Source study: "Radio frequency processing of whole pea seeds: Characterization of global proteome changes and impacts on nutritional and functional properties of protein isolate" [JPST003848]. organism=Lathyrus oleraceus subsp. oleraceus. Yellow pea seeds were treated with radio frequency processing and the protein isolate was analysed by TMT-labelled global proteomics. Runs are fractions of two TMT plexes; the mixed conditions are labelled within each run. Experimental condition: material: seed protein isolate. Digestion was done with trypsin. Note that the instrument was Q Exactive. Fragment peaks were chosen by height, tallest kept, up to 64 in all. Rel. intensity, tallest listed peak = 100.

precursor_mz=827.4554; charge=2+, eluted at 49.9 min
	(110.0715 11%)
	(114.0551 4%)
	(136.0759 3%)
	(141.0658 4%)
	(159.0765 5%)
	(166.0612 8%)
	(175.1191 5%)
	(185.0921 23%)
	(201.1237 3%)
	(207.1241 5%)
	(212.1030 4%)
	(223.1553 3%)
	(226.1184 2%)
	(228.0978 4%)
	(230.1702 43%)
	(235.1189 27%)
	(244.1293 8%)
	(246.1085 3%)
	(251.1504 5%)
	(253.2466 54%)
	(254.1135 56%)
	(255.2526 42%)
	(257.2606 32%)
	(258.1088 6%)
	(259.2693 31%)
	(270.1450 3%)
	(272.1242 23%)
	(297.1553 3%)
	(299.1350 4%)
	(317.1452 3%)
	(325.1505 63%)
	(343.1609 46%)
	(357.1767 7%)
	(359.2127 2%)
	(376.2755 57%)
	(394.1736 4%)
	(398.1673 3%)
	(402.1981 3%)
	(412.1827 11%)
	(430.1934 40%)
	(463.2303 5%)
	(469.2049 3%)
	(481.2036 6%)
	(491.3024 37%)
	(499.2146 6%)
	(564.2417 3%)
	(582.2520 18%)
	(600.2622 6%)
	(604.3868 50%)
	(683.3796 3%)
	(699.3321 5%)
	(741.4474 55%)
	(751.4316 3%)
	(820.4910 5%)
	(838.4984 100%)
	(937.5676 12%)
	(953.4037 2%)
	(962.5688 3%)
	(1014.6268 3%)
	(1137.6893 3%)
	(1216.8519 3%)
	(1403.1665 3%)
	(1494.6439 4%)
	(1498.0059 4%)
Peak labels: y1 +K[TMT6plex] (376.2755), y2 +D (491.3024), y3 +L (604.3868), y4 +H (741.4474), y5 +P (838.4984), y6 +V (937.5676), y8 +TV (1137.6893), b1 +[Acetyl]-A (114.0551), b2 +A (185.0921), b3 +S (272.1242), b4 +A (343.1609), b5 +S (430.1934), y5-H2O (820.4910), y11-NH3++ (683.3796), b3-H2O (254.1135), b4-H2O (325.1505), b5-H2O (412.1827), b6-H2O (499.2146), b7-H2O (600.2622), b8-H2O (699.3321), a3 (244.1293), a5 (402.1981), AS-H2O internal (141.0658), AS internal (159.0765), TV internal (201.1237), PH-CO internal (207.1241), HL-CO internal (223.1553), SAS-H2O internal (228.0978), PH internal (235.1189), SAS internal (246.1085), HL internal (251.1504), ASAS internal (317.1452), PHLD internal (463.2303), immonium H (110.0715), whole tag (230.1702)
Proposed peptide: [Acetyl]-AASASSTVVPHLDK[TMT6plex]
Assignment confidence: near certain
Calculated mass: 1652.8936 Da
Mass error: +1.6 ppm
Backbone bonds with an ion: 12 of 13
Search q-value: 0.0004
Protein: phosphoglucomutase (alpha-D-glucose-1,6-bisphosphate-dependent) (KIW84_064953, A0A9D4WFG3)
Residues whose order the peaks leave open: T7-V8